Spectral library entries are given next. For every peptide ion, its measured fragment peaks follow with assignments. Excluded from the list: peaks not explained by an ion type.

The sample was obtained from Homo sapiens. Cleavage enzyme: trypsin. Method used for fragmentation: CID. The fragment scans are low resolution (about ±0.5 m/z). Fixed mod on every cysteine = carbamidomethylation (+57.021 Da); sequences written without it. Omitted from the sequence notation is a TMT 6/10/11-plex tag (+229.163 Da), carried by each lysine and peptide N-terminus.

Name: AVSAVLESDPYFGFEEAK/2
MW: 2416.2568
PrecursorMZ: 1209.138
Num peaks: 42
376.22 4 y1
400.34 9 b2
447.39 11 y2
469.29 6 b3-H2O
487.25 7 b3
540.19 5 b4-H2O
558.25 19 b4
576.24 5 y3
629.34 4 a5
657.35 36 b5
658.36 4 b5 isotope
705.24 5 y4
770.41 16 b6
771.37 6 b6 isotope
899.43 23 b7
900.46 4 b7 isotope
909.41 16 y6
910.49 7 y6 isotope
968.48 3 b8-H2O
986.34 11 b8
987.44 9 b8 isotope
1056.39 9 y7
1057.35 5 y7 isotope
1083.42 9 b9-H2O
1084.34 5 b9-H2O isotope
1101.60 91 b9
1102.65 20 b9 isotope
1298.72 5 y9-H2O
1316.61 100 y9
1317.62 59 y9 isotope
1361.69 7 b11
1431.72 10 y10
1432.65 4 y10 isotope
1508.85 6 b12
1518.75 20 y11
1519.75 8 y11 isotope
1565.76 3 b13
1629.73 5 y12-H2O
1647.77 18 y12
1648.75 6 y12 isotope
1760.93 16 y13
1761.88 8 y13 isotope
Probability: 0.99